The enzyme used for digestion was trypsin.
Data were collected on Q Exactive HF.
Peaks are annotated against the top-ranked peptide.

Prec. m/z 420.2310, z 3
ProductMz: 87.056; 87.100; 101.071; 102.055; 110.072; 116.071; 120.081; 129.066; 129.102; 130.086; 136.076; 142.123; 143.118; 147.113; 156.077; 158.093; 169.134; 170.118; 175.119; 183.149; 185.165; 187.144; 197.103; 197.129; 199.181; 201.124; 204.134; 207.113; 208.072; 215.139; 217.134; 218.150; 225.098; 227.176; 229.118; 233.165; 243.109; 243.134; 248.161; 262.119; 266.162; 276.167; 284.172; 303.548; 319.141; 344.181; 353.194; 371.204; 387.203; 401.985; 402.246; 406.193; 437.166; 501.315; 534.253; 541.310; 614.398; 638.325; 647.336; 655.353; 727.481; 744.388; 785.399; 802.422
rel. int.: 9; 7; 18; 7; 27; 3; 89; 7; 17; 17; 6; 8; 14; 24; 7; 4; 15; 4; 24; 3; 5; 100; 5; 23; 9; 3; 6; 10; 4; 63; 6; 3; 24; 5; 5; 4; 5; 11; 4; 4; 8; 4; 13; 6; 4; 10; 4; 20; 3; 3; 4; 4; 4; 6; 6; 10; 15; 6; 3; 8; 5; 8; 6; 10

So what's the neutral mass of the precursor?
1257.671 Da, which is the difference m/z − 1.00728 multiplied by 3.

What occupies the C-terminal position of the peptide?
K (lysine).

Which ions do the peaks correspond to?
147.113 y1; 284.172 y2; 371.204 y3; 541.310 y5; 655.353 y6; 802.422 y7; 215.139 b2; 344.181 b3; 129.102 y1-H2O; 130.086 y1-NH3; 266.162 y2-H2O; 353.194 y3-H2O; 638.325 y6-NH3; 785.399 y7-NH3; 197.129 b2-H2O; 187.144 a2; 197.103 internal-SH-CO; 201.124 internal-IS; 225.098 internal-SH; 243.134 internal-LE; 262.119 internal-FN; 319.141 internal-FNG; 87.056 immonium N; 102.055 immonium E; 110.072 immonium H; 120.081 immonium F

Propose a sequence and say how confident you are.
{"TLEIFNGISHK": "confident, 99%"}

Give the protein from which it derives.
3'-5' exonuclease DinG (dinG, Q99U34), residues 571 to 581.

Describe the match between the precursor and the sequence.
Calculation gives m/z 420.2312, hence an error of -0.4 ppm.